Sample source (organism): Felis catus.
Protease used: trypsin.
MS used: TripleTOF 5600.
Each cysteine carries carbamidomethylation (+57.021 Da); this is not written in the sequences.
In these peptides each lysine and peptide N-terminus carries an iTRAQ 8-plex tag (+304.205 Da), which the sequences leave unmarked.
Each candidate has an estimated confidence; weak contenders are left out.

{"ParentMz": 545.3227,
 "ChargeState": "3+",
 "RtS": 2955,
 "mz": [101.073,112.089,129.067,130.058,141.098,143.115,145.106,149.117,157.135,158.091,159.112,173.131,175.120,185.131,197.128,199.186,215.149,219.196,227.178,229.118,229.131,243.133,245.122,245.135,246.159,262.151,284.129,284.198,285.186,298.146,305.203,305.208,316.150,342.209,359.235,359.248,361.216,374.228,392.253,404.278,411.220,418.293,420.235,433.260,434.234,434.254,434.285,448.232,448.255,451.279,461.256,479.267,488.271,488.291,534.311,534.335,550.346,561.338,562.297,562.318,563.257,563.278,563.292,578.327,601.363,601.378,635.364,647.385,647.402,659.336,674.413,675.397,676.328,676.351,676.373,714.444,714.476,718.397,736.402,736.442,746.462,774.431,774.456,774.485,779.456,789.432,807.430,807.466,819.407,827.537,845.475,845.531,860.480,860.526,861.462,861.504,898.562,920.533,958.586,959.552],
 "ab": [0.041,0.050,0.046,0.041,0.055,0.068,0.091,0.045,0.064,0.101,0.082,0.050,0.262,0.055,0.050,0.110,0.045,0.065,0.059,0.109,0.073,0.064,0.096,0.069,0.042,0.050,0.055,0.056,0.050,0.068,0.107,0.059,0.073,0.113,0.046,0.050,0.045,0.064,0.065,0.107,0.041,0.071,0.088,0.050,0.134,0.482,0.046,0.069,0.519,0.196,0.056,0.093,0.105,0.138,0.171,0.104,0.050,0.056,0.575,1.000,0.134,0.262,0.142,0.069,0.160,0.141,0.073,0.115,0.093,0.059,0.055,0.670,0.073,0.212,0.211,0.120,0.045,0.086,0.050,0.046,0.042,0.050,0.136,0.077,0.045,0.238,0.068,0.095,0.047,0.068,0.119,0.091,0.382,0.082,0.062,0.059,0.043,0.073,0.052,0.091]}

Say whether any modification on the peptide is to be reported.
None to report.

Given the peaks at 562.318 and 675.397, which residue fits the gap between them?
Difference 113.079, in line with leucine or isoleucine (L/I) (residue mass 113.084).

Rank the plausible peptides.
  EQIVALLDSVSR (0.99)

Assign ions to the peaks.
- y1-NH3, 158.091
- y1, 175.120
- LD internal, 229.118
- y2-NH3, 245.122
- y2, 262.151
- IVA internal, 284.198
- LDS internal, 316.150
- y3, 361.216
- b1, 434.254
- y4, 448.255
- a2, 534.311
- b2, 562.318
- y5, 563.278
- a3, 647.402
- y6-NH3, 659.336
- b3, 675.397
- y6, 676.373
- b4, 774.456
- y7, 789.432
- y8, 860.480
- b6, 958.586
- y9, 959.552
Another precursor seems to contribute: SSVGTALLLELAR/3 at m/z 545.32, with y5 601.363, b4 635.364, y7 827.537, b7 920.533